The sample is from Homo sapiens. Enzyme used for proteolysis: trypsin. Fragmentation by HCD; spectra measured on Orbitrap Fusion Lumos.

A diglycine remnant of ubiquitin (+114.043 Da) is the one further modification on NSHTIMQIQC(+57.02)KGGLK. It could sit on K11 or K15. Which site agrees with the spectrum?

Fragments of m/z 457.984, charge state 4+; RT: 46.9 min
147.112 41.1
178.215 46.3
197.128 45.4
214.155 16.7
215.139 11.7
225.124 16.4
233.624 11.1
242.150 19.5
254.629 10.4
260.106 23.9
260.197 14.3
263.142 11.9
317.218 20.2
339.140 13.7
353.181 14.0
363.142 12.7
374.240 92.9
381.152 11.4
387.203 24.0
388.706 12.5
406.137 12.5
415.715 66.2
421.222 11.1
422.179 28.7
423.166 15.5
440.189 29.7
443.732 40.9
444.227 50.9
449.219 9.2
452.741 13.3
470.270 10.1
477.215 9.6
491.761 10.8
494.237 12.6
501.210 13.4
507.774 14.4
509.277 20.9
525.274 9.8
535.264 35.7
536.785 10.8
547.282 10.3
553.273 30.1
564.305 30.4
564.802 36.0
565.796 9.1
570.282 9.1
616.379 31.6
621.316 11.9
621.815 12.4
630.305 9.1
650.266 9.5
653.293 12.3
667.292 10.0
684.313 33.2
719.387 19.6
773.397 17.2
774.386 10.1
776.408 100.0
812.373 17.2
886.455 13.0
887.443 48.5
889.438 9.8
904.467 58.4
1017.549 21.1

The position is K11, as in NSHTIMQIQC(+57.02)K(+114.04)GGLK. The modification must be on K11, not on K15, to fit y1 at 147.112, y2 at 260.197 and y3 at 317.218.

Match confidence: 0.99
Fragment matches: 147.11 = y1 | 260.20 = y2 | 317.22 = y3 | 374.24 = y4 | 616.38 = y5 | 776.41 = y6 | 388.71 = y6^2 | 904.47 = y7 | 452.74 = y7^2 | 1017.55 = y8 | 509.28 = y8^2 | 339.14 = b3 | 440.19 = b4 | 553.27 = b5 | 684.31 = b6 | 812.37 = b7 | 887.44 = y7-17 | 444.23 = y7-17^2 | 422.18 = b4-18 | 423.17 = b4-17 | 535.26 = b5-18 | 667.29 = b6-17 | 525.27 = a5 | 197.13 = int TI-18 | 214.16 = int QI-28 | 215.14 = int TI | 242.15 = int QI | 260.11 = int MQ | 470.27 = int K(+114.04)GGL